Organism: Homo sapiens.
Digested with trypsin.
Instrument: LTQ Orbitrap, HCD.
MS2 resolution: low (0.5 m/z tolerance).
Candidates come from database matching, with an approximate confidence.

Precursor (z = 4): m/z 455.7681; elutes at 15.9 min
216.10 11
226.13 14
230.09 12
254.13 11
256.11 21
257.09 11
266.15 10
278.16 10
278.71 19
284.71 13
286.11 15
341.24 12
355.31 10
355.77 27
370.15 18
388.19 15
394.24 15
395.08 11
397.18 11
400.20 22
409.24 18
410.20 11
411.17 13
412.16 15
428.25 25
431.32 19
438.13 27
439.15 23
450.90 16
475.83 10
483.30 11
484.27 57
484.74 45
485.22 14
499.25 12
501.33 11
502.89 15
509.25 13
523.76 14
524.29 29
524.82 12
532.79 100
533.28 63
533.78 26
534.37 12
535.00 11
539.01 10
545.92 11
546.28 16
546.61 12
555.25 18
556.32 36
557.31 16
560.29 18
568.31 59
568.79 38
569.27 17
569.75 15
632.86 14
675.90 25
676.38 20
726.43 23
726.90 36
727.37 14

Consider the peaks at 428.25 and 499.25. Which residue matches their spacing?
Here the gap is 71.00, a match for alanine (A) with its residue mass of 71.04.

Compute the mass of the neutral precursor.
Taking the proton mass 1.00728 off the m/z and then multiplying by 4 gives 1819.043 Da.

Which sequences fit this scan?
ALAITSKAPPAKDGAPRR
Certainty: 0.99

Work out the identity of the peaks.
532.79: y10++ | 568.31: y11++ | 484.27: y9++ | 726.90: y14++ | 556.32: y5 | 675.90: y13++ | 428.25: y3 | 256.11: b3 | 632.86: b13++ or y12++ | 499.25: y4

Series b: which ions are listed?
b3.

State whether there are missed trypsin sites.
3 skipped, after K7, K12 and R17.

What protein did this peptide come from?
RNA polymerase-associated protein RTF1 homolog (RTF1, Q92541), residues 679 to 696.

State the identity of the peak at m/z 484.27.
The ion observed at m/z 484.27 is y9++. It represents the last 9 residues (PAKDGAPRR), charge 2+.